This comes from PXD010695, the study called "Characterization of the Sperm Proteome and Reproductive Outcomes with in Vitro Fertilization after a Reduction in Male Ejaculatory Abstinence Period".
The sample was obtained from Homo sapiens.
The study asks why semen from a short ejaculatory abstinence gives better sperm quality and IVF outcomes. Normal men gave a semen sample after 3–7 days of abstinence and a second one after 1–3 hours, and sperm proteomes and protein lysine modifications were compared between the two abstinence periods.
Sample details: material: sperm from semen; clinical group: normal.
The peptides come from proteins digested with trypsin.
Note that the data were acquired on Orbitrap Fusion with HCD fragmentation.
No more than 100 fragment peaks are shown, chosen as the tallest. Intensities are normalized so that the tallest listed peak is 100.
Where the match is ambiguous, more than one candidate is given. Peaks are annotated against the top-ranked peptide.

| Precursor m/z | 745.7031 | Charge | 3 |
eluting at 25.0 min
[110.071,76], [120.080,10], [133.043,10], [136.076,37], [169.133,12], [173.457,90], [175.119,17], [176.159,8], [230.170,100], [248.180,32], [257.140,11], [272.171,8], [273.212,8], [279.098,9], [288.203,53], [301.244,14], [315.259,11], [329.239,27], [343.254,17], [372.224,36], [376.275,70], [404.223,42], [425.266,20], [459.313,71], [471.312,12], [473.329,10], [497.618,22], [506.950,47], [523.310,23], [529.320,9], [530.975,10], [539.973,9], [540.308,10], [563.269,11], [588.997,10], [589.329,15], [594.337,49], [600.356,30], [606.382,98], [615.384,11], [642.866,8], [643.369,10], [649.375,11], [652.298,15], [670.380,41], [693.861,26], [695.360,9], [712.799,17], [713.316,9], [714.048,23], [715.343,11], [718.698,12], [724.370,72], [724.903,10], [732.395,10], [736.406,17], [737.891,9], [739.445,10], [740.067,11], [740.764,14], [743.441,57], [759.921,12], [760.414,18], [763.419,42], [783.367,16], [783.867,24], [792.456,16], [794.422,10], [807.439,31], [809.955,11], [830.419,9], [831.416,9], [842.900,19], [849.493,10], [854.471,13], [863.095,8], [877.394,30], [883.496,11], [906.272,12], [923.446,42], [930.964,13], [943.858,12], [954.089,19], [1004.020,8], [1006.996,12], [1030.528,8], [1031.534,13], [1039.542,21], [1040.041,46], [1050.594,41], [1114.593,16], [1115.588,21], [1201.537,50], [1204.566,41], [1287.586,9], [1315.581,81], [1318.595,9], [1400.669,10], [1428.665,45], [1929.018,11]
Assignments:
y1+: 376.275
y2+: 523.310
y3+: 670.380
y4+: 807.439
y4++: 404.223
b1+: 343.254
b2+: 471.312
b3+: 600.356
b4+: 763.419
b5+: 923.446
b7+: 1201.537
b8+: 1315.581
b9+: 1428.665
b10++: 783.367
y2-CH4SO+: 459.313
y3-CH4SO+: 606.382
y4-CH4SO+: 743.441
y4-CH4SO++: 372.224
a1+: 315.259
a8+: 1287.586
a9+: 1400.669
parent-CH4SO+++: 724.370
H immonium: 110.071
F immonium: 120.080
C(cam) immonium: 133.043
Y immonium: 136.076
whole tag: 230.170
b10++ isotope: 783.867
Candidates:
#1 [TMT6plex]-IQEYC[Carbamidomethyl]YDNIHFM[Oxidation]K[TMT6plex] (confident, 99%)
Formula: C95[13C]8H153N21[15N]2O28S2
Theoretical neutral mass: 2234.0906 Da
Precursor error: -1.4 ppm
Explained intensity: 49%
Bond coverage: 11 of 12
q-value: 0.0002
Species: Homo sapiens